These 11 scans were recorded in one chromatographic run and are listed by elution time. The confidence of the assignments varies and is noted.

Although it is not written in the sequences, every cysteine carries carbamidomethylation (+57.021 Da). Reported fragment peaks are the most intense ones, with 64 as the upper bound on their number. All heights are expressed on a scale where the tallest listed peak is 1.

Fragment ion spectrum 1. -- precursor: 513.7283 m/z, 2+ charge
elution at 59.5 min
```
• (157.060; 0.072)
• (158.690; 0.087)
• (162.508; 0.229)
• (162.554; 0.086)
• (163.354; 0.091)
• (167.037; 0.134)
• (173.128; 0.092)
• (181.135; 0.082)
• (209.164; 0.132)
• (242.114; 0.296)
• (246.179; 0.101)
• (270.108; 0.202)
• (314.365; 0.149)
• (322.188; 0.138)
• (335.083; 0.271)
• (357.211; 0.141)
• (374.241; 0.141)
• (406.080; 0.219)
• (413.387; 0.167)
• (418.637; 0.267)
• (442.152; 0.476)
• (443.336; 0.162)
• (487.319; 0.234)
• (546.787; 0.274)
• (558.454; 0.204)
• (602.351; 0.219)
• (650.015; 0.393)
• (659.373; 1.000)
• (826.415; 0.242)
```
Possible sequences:
  [Acetyl]-AS[Phospho]SGDIQVK	0.70
  [Acetyl]-ASS[Phospho]GDIQVK	0.25
The site of the modification is ambiguous.
Interpreted peaks under the best match: 246.179 y2, 270.108 b3-H3PO4, 357.211 y3-NH3, 374.241 y3, 442.152 b5-H3PO4, 487.319 y4, 602.351 y5, 659.373 y6

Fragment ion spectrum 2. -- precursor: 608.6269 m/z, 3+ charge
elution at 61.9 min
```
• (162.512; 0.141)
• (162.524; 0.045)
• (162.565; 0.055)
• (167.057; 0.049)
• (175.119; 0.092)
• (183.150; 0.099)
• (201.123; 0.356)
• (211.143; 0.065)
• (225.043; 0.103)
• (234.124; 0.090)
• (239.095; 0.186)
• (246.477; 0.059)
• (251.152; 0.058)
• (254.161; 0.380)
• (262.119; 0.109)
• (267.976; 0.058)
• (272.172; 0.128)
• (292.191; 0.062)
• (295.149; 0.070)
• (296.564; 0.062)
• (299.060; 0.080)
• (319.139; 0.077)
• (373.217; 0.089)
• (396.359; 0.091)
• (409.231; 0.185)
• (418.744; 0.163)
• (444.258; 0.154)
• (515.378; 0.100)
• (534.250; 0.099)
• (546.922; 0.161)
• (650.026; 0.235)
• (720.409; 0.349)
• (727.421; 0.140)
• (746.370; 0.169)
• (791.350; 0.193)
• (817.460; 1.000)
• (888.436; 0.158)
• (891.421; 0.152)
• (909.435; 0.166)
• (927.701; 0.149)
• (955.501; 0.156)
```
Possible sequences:
  RPS[Phospho]LEQSEPLYATPR	0.90
  RPSLEQS[Phospho]EPLYATPR	0.10
The site of the modification is ambiguous.
Modified residues: phosphorylation on S3 | Matched intensity: 47% | Bonds covered: 9 of 14
Interpreted peaks under the best match: 175.119 y1, 183.150 int. PL-CO, 211.143 int. PL, 254.161 b2, 272.172 y2, 373.217 y3, 409.231 y7++, 444.258 y4, 534.250 b4, 720.409 y6, 791.350 b6, 817.460 y7, 909.435 b8-H3PO4

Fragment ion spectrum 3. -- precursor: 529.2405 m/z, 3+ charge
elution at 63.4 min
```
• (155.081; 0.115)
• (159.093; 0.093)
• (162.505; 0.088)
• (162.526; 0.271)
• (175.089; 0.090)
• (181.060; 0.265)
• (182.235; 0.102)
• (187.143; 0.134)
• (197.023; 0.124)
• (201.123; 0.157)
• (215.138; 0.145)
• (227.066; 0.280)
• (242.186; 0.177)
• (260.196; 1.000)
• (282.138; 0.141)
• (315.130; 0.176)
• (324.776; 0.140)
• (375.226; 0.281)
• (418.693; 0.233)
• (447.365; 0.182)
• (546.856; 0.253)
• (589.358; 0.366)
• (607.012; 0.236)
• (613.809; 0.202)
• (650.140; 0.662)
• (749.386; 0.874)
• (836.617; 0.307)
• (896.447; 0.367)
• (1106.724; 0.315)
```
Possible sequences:
  EDDSDKFCTLDLK	0.99
Modified residues: only the fixed ones | Matched intensity: 49% | Bonds covered: 6 of 12
Interpreted peaks: 187.143 int. TL-CO, 215.138 int. TL, 227.066 b2-H2O, 242.186 y2-H2O, 260.196 y2, 375.226 y3, 589.358 y5, 613.809 y10++, 749.386 y6, 896.447 y7

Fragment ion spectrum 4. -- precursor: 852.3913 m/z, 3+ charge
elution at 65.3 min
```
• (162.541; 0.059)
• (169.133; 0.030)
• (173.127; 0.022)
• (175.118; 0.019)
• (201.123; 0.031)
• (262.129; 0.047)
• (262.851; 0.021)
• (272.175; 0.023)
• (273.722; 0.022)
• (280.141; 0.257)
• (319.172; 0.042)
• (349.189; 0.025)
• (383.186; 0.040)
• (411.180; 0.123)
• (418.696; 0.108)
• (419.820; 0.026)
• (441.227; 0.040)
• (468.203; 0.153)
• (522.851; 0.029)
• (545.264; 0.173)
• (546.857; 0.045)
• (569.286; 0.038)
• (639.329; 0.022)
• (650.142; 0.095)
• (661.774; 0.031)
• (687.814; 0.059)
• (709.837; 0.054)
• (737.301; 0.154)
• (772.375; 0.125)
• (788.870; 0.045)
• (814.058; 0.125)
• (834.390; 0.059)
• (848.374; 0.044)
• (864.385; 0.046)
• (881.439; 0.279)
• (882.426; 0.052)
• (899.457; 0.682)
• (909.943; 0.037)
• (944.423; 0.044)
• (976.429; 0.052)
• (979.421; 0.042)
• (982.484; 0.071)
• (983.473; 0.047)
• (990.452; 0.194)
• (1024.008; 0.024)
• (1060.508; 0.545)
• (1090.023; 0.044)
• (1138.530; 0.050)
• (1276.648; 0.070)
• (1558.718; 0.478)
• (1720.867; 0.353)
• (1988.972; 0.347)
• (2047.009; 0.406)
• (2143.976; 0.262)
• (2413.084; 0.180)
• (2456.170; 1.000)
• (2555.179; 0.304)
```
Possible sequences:
  AAHMGPGDGPVKEDLTPGS[Phospho]LPESGR	0.75
  AAHMGPGDGPVKEDLT[Phospho]PGSLPESGR	0.25
The site of the modification is ambiguous.
Interpreted peaks under the best match: 175.118 y1, 262.129 b3-H2O, 280.141 b3, 319.172 y3, 383.186 a4, 411.180 b4, 441.227 y9-H3PO4++, 468.203 b5, 545.264 y5, 737.301 b8, 788.870 b16++, 909.943 y17++, 979.421 y9, 982.484 y10-H3PO4, 990.452 b11, 1024.008 y21-H3PO4++, 1138.530 y22++, 1558.718 b16-H2O, 1720.867 y17-H3PO4, 2047.009 y21-H3PO4, 2413.084 y23

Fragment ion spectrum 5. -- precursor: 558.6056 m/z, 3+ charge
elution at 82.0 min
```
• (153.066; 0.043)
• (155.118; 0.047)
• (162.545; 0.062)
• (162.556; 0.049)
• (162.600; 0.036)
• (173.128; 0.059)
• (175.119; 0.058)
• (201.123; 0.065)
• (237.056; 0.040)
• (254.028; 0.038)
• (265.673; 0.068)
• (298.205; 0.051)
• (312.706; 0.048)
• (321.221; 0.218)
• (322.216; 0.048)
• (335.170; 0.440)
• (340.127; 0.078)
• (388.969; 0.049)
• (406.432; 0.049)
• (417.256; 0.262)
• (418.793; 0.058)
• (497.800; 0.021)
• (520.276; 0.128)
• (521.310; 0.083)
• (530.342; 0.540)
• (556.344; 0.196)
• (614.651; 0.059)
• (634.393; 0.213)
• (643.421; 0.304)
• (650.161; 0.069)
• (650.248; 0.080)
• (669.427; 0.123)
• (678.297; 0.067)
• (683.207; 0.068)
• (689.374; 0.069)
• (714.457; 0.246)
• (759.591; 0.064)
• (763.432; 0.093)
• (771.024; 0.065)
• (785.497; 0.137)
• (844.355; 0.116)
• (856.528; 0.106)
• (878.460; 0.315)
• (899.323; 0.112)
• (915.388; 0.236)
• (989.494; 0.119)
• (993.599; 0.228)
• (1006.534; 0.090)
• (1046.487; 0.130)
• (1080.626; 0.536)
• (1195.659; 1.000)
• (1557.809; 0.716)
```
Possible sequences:
  [Gln->pyro-Glu]-QSS[Phospho]LDSHAAALLNRK	0.55
  [Gln->pyro-Glu]-QS[Phospho]SLDSHAAALLNRK	0.40
The site of the modification is ambiguous.
Interpreted peaks under the best match: 265.673 y4++, 322.216 y5++, 340.127 int. DSH, 417.256 y3, 530.342 y4, 643.421 y5, 689.374 y13-H3PO4++, 714.457 y6, 785.497 y7, 856.528 y8, 993.599 y9, 1046.487 b11-H3PO4, 1080.626 y10, 1195.659 y11

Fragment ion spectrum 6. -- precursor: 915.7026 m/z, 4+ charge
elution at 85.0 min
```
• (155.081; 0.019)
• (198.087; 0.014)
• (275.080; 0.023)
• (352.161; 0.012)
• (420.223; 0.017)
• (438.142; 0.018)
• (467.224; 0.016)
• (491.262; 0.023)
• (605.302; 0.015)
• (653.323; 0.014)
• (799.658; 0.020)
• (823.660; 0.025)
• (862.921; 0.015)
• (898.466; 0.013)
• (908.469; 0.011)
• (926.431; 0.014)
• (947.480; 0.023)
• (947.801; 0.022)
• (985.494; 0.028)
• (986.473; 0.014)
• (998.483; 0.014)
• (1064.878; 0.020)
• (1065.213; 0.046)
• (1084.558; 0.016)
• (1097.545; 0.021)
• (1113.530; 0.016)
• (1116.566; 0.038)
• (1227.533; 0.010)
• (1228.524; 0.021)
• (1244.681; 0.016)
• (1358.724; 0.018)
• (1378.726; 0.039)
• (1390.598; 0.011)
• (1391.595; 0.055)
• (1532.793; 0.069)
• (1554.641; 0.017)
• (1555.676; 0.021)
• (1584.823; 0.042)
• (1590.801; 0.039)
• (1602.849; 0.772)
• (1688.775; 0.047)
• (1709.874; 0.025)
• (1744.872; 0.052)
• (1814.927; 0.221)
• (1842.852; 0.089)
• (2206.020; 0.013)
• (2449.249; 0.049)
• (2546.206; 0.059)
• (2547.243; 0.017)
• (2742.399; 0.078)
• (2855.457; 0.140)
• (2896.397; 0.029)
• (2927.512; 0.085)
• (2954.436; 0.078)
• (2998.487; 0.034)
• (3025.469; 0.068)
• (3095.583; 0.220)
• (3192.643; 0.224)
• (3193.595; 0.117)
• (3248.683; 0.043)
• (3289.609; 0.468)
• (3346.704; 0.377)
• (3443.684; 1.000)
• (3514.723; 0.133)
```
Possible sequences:
  GSAPGPPAAGGPPVPSRPGAS[Phospho]PDPFGGPPPQVPSRPNR	0.70
  GSAPGPPAAGGPPVPS[Phospho]RPGASPDPFGGPPPQVPSRPNR	0.15
The site of the modification is ambiguous.
Interpreted peaks under the best match: 155.081 int. PG, 198.087 b3-H2O, 352.161 b5-H2O, 420.223 int. PPPQ, 467.224 b6, 491.262 int. PGPPAA, 947.480 y27+++, 985.494 y29+++, 1065.213 y32+++, 1097.545 y33+++, 1116.566 y34+++, 1244.681 y11, 1358.724 y13, 1532.793 b18-H2O, 1584.823 y15-H2O, 1590.801 b19-NH3, 1602.849 y15, 1814.927 y17, 2449.249 y24-H3PO4, 2547.243 y24, 2742.399 y27-H3PO4, 2927.512 y30-H3PO4, 2954.436 y29, 2998.487 y31-H3PO4, 3025.469 y30, 3095.583 y32-H3PO4, 3192.643 y33-H3PO4, 3193.595 y32, 3346.704 y35-H3PO4

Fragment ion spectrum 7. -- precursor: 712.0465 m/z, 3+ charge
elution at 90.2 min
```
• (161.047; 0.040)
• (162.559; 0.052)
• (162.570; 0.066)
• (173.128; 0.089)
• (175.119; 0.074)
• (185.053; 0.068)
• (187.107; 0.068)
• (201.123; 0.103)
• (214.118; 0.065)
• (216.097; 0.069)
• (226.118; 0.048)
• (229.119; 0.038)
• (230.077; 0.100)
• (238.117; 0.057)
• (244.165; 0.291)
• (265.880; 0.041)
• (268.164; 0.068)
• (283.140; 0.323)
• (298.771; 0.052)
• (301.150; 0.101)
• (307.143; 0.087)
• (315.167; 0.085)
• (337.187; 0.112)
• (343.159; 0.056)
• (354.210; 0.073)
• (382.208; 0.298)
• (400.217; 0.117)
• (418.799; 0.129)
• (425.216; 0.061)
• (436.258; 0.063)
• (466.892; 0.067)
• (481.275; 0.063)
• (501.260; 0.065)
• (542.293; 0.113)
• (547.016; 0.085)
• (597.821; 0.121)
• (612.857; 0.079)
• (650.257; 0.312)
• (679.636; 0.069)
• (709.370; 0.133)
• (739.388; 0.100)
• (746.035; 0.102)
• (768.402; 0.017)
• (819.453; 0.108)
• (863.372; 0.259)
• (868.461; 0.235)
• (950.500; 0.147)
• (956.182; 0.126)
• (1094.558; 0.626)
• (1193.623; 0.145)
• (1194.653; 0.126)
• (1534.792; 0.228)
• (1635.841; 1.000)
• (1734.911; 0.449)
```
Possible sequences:
  GGVSVVTGGVGAVGSAVAGKVT[Phospho]PK	0.90
Modified residues: phosphorylation on T22 | Matched intensity: 59% | Bonds covered: 11 of 23
Interpreted peaks: 173.128 int. VT-CO, 187.107 int. VS, 201.123 int. VT, 214.118 b3, 216.097 int. TGG, 244.165 y2, 283.140 b4-H2O, 301.150 b4, 315.167 int. VTGG, 382.208 b5-H2O, 400.217 b5, 481.275 b6-H2O, 709.370 y6, 739.388 y16++, 950.500 y9, 1094.558 y11, 1193.623 y12, 1534.792 y17, 1635.841 y18, 1734.911 y19

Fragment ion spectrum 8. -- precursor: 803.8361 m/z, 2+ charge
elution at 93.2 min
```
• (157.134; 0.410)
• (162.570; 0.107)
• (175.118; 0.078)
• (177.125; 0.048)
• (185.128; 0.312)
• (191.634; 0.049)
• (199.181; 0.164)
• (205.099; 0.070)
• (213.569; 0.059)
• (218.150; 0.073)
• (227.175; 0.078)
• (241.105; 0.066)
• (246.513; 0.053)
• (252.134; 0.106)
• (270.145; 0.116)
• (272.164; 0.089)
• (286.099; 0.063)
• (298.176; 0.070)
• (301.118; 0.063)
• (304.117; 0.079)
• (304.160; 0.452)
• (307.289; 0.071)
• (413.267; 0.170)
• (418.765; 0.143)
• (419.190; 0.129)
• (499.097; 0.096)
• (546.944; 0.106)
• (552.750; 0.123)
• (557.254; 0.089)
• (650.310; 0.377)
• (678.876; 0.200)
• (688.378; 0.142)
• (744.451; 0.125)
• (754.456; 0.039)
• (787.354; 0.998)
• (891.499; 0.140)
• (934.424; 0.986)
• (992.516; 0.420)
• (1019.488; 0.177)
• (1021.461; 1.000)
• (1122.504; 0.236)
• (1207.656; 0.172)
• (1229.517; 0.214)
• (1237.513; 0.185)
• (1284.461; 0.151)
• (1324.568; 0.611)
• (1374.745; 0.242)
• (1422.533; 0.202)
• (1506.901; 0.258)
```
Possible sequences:
  ALSDTSFGS[Phospho]LEDER	0.99
Modified residues: phosphorylation on S9 | Matched intensity: 56% | Bonds covered: 5 of 13
Interpreted peaks: 157.134 a2, 175.118 y1, 185.128 b2, 205.099 int. FG, 272.164 b3, 304.160 y2, 419.190 y3, 557.254 b6-H2O, 787.354 y7-H3PO4, 934.424 y8-H3PO4, 1021.461 y9-H3PO4, 1122.504 y10-H3PO4, 1237.513 y11-H3PO4, 1324.568 y12-H3PO4, 1422.533 y12

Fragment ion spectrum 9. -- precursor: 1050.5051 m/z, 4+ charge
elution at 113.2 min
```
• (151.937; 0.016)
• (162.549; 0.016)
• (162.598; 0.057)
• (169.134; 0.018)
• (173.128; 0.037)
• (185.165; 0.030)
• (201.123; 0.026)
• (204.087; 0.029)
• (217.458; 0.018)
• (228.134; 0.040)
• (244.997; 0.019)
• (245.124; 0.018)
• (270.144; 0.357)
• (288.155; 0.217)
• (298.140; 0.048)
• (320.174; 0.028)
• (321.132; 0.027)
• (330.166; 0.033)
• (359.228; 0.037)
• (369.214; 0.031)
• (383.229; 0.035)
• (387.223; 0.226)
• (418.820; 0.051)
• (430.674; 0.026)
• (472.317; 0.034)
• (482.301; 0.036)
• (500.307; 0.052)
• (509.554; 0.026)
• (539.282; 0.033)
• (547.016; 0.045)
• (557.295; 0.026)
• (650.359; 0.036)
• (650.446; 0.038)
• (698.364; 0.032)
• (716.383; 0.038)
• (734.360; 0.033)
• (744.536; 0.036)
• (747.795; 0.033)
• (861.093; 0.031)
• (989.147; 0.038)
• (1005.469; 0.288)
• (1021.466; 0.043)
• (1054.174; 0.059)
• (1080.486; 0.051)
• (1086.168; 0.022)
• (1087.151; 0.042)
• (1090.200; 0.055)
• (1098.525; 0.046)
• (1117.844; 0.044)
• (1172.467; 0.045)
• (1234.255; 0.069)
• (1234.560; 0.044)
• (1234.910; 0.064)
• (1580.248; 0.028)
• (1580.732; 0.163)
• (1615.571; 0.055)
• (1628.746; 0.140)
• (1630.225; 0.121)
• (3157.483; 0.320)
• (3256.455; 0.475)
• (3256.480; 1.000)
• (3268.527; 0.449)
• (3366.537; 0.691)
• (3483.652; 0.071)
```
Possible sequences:
  SSLVLDTVQPVTQTDATQGKDYLHSAGTIS[Phospho]PTSSLEEDK	0.55
Interpreted peaks: 173.128 int. SL-CO, 201.123 int. SL, 228.134 int. VQ, 270.144 b3-H2O, 288.155 b3, 330.166 int. LDT, 359.228 a4, 369.214 b4-H2O, 387.223 b4, 482.301 b5-H2O, 500.307 b5, 698.364 b7-H2O, 716.383 b7, 1005.469 y9, 1086.168 y30+++, 1172.467 y10, 1628.746 y30++, 3256.480 y30, 3366.537 y31-H2O

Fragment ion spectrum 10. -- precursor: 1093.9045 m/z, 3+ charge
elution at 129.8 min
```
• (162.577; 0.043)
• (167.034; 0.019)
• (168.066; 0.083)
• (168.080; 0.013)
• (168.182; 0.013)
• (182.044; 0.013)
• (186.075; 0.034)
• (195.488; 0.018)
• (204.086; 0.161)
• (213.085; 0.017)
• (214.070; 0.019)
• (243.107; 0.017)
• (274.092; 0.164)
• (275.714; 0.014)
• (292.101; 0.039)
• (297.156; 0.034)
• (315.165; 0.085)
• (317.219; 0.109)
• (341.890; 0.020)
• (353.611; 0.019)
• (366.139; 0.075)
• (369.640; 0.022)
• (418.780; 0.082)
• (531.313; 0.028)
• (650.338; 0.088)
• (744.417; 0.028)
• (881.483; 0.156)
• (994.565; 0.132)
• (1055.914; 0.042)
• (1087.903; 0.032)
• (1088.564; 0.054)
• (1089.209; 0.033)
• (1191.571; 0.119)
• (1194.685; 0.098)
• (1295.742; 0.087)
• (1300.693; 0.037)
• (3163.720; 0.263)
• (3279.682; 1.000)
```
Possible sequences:
  NSIVTS[Phospho]PKGNLPSPALEAQTTVIHNVVDGIK	0.75
  NSIVT[Phospho]SPKGNLPSPALEAQTTVIHNVVDGIK	0.10
The site of the modification is ambiguous.
Interpreted peaks under the best match: 297.156 b3-H2O, 315.165 b3, 317.219 y3, 531.313 y5, 744.417 y7, 881.483 y8, 994.565 y9, 1087.903 parent-H2O+++, 1191.571 b11, 1194.685 y11, 1295.742 y12, 3279.682 parent

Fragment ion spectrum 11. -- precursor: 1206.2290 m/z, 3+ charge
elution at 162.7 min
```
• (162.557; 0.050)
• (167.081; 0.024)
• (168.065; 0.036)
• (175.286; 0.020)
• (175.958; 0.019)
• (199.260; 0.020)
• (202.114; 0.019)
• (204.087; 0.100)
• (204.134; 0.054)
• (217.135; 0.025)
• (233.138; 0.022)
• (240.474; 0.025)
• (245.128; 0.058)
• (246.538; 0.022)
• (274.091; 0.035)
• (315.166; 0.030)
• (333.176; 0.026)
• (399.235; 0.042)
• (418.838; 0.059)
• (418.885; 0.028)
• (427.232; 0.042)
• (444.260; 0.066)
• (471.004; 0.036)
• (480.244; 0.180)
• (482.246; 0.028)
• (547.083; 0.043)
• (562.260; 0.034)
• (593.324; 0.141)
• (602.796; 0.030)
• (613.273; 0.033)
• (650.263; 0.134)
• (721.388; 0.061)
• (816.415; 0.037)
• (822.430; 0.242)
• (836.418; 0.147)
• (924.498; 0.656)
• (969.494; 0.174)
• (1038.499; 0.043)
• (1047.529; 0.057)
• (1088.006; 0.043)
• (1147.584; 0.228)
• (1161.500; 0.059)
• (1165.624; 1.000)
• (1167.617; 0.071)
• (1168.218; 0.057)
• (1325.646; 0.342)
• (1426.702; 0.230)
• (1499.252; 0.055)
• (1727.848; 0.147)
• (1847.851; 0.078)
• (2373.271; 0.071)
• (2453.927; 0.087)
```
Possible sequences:
  KAPFPGPTGAPGS[Phospho]PGTTQCGPFTCPVFTQLFEGK	0.80
Interpreted peaks: 204.134 y2, 217.135 int. PF-CO, 245.128 int. PF, 315.166 y3-H2O, 333.176 y3, 427.232 b9++, 444.260 b4, 480.244 y4, 593.324 y5, 721.388 y6, 816.415 b18-H3PO4++, 822.430 y7, 924.498 b10, 969.494 y8, 1147.584 b13-H3PO4, 1165.624 y10, 1325.646 y11, 1426.702 y12, 1727.848 y15

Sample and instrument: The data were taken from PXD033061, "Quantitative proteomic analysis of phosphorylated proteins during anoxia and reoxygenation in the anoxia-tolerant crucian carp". The specimen is from Carassius carassius. Sample details: material: brain; extract: phosphopeptides (TiO2 enrichment). Digested with trypsin. The mass spectrometer used for acquisition was Q Exactive.